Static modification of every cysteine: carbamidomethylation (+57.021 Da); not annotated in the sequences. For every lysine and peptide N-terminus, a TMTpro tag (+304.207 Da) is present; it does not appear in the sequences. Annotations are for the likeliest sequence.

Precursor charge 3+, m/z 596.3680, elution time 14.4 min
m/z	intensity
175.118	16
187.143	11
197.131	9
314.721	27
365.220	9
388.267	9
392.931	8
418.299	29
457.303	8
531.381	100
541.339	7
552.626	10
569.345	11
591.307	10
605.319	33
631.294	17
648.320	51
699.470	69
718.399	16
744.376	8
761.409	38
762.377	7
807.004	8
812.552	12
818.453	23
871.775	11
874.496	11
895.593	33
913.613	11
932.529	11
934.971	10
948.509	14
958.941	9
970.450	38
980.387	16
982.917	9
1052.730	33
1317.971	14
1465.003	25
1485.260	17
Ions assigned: y1 (175.118); y4 (591.307); y5 (648.320); y6 (761.409); y7 (874.496); b1 (418.299); b2 (531.381); b4 (699.470); b5 (812.552); b6 (913.613); b12^2+ (807.004); y5-NH3 (631.294); y6-NH3 (744.376); b6-H2O (895.593)
First choice: LLPAITILGCR(+0.98)VR
Reliability: fairly high, 90%
Chemical formula: C74[13C]7H144N20[15N]2O20S; Matched intensity: 51%; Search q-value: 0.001; Source protein: Mannose-1-phosphate guanylyltransferase regulatory subunit alpha (GMPPA, Q96IJ6); Protein's organism: Homo sapiens; Precursor neutral mass: 1786.082 Da

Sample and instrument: This one is from Homo sapiens. The digestion used trypsin. Fragmentation: HCD; instrument: Orbitrap Astral.